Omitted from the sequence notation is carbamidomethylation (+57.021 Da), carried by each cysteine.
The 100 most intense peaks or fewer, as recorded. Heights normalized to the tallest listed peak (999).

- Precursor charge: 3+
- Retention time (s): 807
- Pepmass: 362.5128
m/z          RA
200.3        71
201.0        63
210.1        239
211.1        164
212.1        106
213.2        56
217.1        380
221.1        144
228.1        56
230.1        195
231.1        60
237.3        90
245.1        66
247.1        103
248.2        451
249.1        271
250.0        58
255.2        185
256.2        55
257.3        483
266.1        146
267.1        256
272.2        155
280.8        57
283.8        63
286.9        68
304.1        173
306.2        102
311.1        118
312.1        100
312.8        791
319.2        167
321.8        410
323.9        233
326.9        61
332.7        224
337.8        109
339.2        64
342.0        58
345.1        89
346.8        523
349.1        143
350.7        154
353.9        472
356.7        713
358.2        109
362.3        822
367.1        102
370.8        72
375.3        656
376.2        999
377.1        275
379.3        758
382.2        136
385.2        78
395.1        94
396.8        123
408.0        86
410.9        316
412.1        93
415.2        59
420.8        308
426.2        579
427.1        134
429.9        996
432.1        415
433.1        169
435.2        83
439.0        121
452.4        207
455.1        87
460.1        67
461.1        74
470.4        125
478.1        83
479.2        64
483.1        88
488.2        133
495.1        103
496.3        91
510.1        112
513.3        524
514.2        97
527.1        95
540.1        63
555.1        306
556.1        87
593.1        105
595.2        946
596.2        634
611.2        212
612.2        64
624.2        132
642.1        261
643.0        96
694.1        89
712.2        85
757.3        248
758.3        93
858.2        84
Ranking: {"QVTDEHGATK": 0.99}
Modifications: none
Chemical formula: C44H72N14O18
Calculated monoisotopic mass: 1084.5149 Da
Share of listed intensity explained: 32%
Bonds covered: 7 of 9
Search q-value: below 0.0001
Observed mass: 1084.517 Da
Fragment matches: b2+ at 228.1; y2-H2O+ at 230.1; y2+ at 248.2; y5++ at 257.3; b3-H2O+ at 311.1; y3+ at 319.2; y6++ at 321.8; precursor-H2O+++ at 356.7; y4-H2O+ at 358.2; y4+ at 376.2; y4+ isotope at 377.1; y7++ at 379.3; y8++ at 429.9; b9++ or y9-H2O++ at 470.4; y5+ at 513.3; y5+ isotope at 514.2; y7+ at 757.3; y7+ isotope at 758.3; y8+ at 858.2

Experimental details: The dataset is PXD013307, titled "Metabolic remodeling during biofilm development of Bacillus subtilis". The biological source of the sample is Bacillus subtilis subsp. subtilis NCIB 3610 = ATCC 6051 = DSM 10. Sample details: strain: NCIB 3610; material: pellicle biofilm cells; time: 32 h. Enzyme: trypsin. The method of fragmentation was HCD. Fragment m/z values are accurate only to about 0.5.